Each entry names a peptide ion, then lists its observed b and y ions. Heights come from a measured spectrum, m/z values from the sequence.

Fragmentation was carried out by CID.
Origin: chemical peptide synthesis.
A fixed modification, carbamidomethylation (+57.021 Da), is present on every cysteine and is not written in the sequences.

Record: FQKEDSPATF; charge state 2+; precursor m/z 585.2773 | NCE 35
166.086|0.01 "y1"
267.134|0.26 "y2"
276.134|0.27 "b2"
338.171|0.01 "y3"
404.229|0.03 "b3"
435.224|0.38 "y4"
452.214|0.06 "b8(2+)"
502.738|1.00 "b9(2+)"
511.743|0.05 "y9(2+)"
522.256|0.23 "y5"
533.272|0.05 "b4"
637.283|0.02 "y6"
648.299|0.29 "b5"
735.331|0.45 "b6"
766.325|0.05 "y7"
832.384|0.02 "b7"
894.420|0.51 "y8"
903.421|0.36 "b8"
1004.468|0.13 "b9"
1022.479|0.02 "y9"

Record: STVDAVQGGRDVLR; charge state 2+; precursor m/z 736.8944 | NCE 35
288.203|0.01 "y2"
387.271|0.21 "y3"
403.182|0.01 "b4"
450.754|0.02 "y8(2+)"
474.219|0.02 "b5"
500.288|0.01 "y9(2+)"
502.298|0.03 "y4"
535.807|1.00 "y10(2+)"
593.320|0.06 "y11(2+)"
642.855|0.02 "y12(2+)"
693.378|0.02 "y13(2+)"
715.421|0.10 "y6"
772.442|0.02 "y7"
971.490|0.03 "b10"
999.569|0.01 "y9"
1086.517|0.28 "b11"
1185.586|0.04 "b12"
1298.670|0.13 "b13"

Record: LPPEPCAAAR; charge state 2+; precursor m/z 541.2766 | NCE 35
175.119|0.01 "y1"
211.144|0.12 "b2"
323.160|0.03 "y6(2+)"
436.208|0.31 "y8(2+)"
437.239|0.10 "b4"
484.735|1.00 "y9(2+)"
645.314|0.23 "y6"
774.356|0.02 "y7"
871.409|0.90 "y8"

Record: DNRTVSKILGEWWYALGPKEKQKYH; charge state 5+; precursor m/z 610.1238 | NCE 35
319.140|0.03 "y2"
352.198|0.02 "y5(2+)"
372.205|0.02 "y9(3+)"
386.178|0.03 "b3"
401.214|0.01 "b7(2+)"
409.900|0.06 "y10(3+)"
433.579|0.11 "y11(3+)"
447.235|0.02 "y3"
457.756|0.11 "b8(2+)"
467.249|0.01 "b12(3+)"
480.767|0.02 "y7(2+)"
487.226|0.02 "b4"
487.933|0.31 "y12(3+)"
514.298|0.14 "b9(2+)"
529.293|0.13 "y8(2+)"
542.809|0.04 "b10(2+)"
549.960|0.08 "y13(3+)"
557.804|0.72 "y9(2+)"
575.294|0.04 "y4"
583.630|0.04 "b14(3+)"
586.294|0.13 "b5"
614.346|0.08 "y10(2+)"
645.004|0.03 "b16(3+)"
649.864|0.54 "y11(2+)"
655.000|0.05 "y15(3+)"
673.326|0.08 "b6"
674.007|0.19 "y16(3+)"
700.370|0.24 "b12(2+)"
703.389|0.03 "y5"
711.702|0.21 "y17(3+)"
731.396|1.00 "y12(2+)"
749.397|0.07 "y18(3+)"
782.074|0.04 "b20(3+)"
792.095|0.02 "y19(3+)"
793.410|0.54 "b13(2+)"
801.421|0.08 "b7"
821.106|0.02 "y20(3+)"
824.436|0.19 "y13(2+)"
832.431|0.02 "y6"
854.129|0.01 "y21(3+)"
874.941|0.18 "b14(2+)"
910.460|0.20 "b15(2+)"
914.505|0.03 "b8"
917.475|0.04 "y14(2+)"
1010.507|0.03 "y16(2+)"

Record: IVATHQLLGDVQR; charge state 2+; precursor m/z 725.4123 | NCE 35
213.160|0.03 "b2"
284.197|0.03 "b3"
303.178|0.05 "y2"
325.685|0.01 "b6(2+)"
385.245|0.05 "b4"
402.246|0.47 "y3"
438.769|0.05 "b8(2+)"
464.764|0.01 "y8(2+)"
467.279|0.01 "b9(2+)"
517.273|0.19 "y4"
522.303|0.18 "b5"
524.793|0.04 "b10(2+)"
533.294|0.59 "y9(2+)"
574.294|1.00 "y5"
583.817|0.42 "y10(2+)"
619.336|0.56 "y11(2+)"
638.356|0.01 "b12(2+)"
650.362|0.41 "b6"
668.870|0.28 "y12(2+)"
687.378|0.72 "y6"
763.446|0.38 "b7"
800.462|0.76 "y7"
876.530|0.58 "b8"
928.521|0.68 "y8"
933.552|0.13 "b9"
1048.579|0.39 "b10"
1065.580|0.41 "y9"
1147.647|0.10 "b11"
1166.628|0.11 "y10"
1237.665|0.16 "y11"
1275.706|0.14 "b12"

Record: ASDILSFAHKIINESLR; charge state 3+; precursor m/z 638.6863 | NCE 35
274.103|0.14 "b3"
288.203|0.02 "y2"
375.235|0.07 "y3"
387.187|0.13 "b4"
422.748|0.01 "y7(2+)"
486.795|0.07 "y8(2+)"
500.271|0.10 "b5"
504.278|0.08 "y4"
535.785|0.04 "b10(2+)"
555.325|0.12 "y9(2+)"
587.304|0.06 "b6"
590.844|0.09 "y10(2+)"
592.327|0.15 "b11(2+)"
618.321|0.23 "y5"
648.869|0.02 "b12(2+)"
664.378|0.17 "y11(2+)"
707.894|1.00 "y12(2+)"
731.405|0.25 "y6"
734.372|0.02 "b7"
764.436|0.97 "y13(2+)"
770.412|0.02 "b14(2+)"
805.409|0.02 "b8"
820.978|0.25 "y14(2+)"
844.489|0.11 "y7"
870.470|0.06 "b16(2+)"
878.491|0.48 "y15(2+)"
922.007|0.05 "y16(2+)"
942.468|0.04 "b9"
972.584|0.02 "y8"
1070.563|0.02 "b10"

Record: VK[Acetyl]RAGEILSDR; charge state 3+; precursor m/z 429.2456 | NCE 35
175.119|0.10 "y1"
189.093|0.08 "y3(2+)"
213.645|0.03 "b3(2+)"
245.635|0.12 "y4(2+)"
270.181|0.04 "b2"
277.674|0.02 "b5(2+)"
290.146|0.06 "y2"
302.177|0.11 "y5(2+)"
342.195|0.37 "b6(2+)"
377.178|0.84 "y3"
398.737|0.60 "b7(2+)"
455.279|0.18 "b8(2+)"
490.262|1.00 "y4"
497.319|0.02 "b4"
498.795|0.02 "b9(2+)"
508.778|0.20 "y9(2+)"
554.341|0.05 "b5"
556.309|0.11 "b10(2+)"
593.831|0.41 "y10(2+)"
603.346|0.19 "y5"
683.383|0.39 "b6"
732.389|0.01 "y6"
789.410|0.02 "y7"
796.468|0.22 "b7"

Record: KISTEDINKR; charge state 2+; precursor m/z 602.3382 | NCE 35
175.119|0.07 "y1"
242.186|0.09 "b2"
303.214|0.02 "y2"
329.218|0.03 "b3"
417.257|0.08 "y3"
430.266|0.02 "b4"
438.233|0.05 "y7(2+)"
481.749|0.49 "y8(2+)"
515.282|0.01 "b9(2+)"
530.341|0.48 "y4"
538.291|0.65 "y9(2+)"
559.309|0.07 "b5"
645.368|0.25 "y5"
674.336|0.21 "b6"
774.410|0.16 "y6"
787.420|0.04 "b7"
875.458|0.20 "y7"
901.463|0.03 "b8"
962.490|1.00 "y8"
1029.557|0.24 "b9"
1075.574|0.23 "y9"

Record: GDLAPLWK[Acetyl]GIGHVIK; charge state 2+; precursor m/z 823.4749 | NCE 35
260.197|0.01 "y2"
286.140|0.05 "b3"
357.177|0.04 "b4"
359.265|0.02 "y3"
454.230|0.01 "b5"
496.324|0.05 "y4"
540.322|0.04 "y9(2+)"
553.346|0.12 "y5"
567.314|0.05 "b6"
644.346|0.01 "b12(2+)"
645.390|1.00 "y11(2+)"
666.430|0.03 "y6"
680.909|0.17 "y12(2+)"
693.880|0.03 "b13(2+)"
723.451|0.25 "y7"
737.451|0.16 "y13(2+)"
750.422|0.03 "b14(2+)"
753.393|0.05 "b7"
794.964|0.02 "y14(2+)"
893.557|0.16 "y8"
923.499|0.08 "b8"
980.520|0.02 "b9"
1079.636|0.16 "y9"
1093.604|0.05 "b10"
1150.625|0.04 "b11"
1192.720|0.04 "y10"
1287.684|0.03 "b12"
1289.773|0.48 "y11"
1360.810|0.01 "y12"
1386.753|0.06 "b13"
1499.837|0.06 "b14"

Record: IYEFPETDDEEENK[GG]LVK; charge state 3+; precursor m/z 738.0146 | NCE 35
277.155|0.24 "b2"
406.197|0.15 "b3"
553.266|0.12 "b4"
609.304|0.01 "y9(2+)"
666.818|0.01 "y10(2+)"
715.446|0.01 "y5"
717.341|0.03 "y11(2+)"
781.863|0.03 "y12(2+)"
830.389|0.86 "y13(2+)"
844.489|0.02 "y6"
903.923|0.49 "y14(2+)"
968.445|1.00 "y15(2+)"
973.531|0.01 "y7"
995.436|0.01 "b8"
1033.465|0.02 "b16(2+)"
1049.976|0.16 "y16(2+)"
1102.574|0.01 "y8"

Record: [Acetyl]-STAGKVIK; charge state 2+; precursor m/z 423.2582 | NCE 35
147.113|0.23 "y1"
231.098|0.07 "b2"
244.184|0.01 "y4(2+)"
260.197|0.11 "y2"
272.694|0.02 "y5(2+)"
293.663|0.02 "b6(2+)"
302.135|0.09 "b3"
308.213|0.20 "y6(2+)"
350.205|0.11 "b7(2+)"
359.156|1.00 "b4"
487.251|0.11 "b5"
544.382|0.95 "y5"
586.320|0.27 "b6"
615.419|0.47 "y6"
699.404|0.31 "b7"
716.466|0.14 "y7"

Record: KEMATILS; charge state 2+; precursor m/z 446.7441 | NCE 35
219.134|0.12 "y2"
332.218|0.06 "y3"
337.681|0.04 "b6(2+)"
389.185|0.03 "b3"
394.223|1.00 "b7(2+)"
433.266|0.05 "y4"
460.222|0.05 "b4"
504.303|0.02 "y5"
561.270|0.12 "b5"
674.354|0.63 "b6"
787.438|0.59 "b7"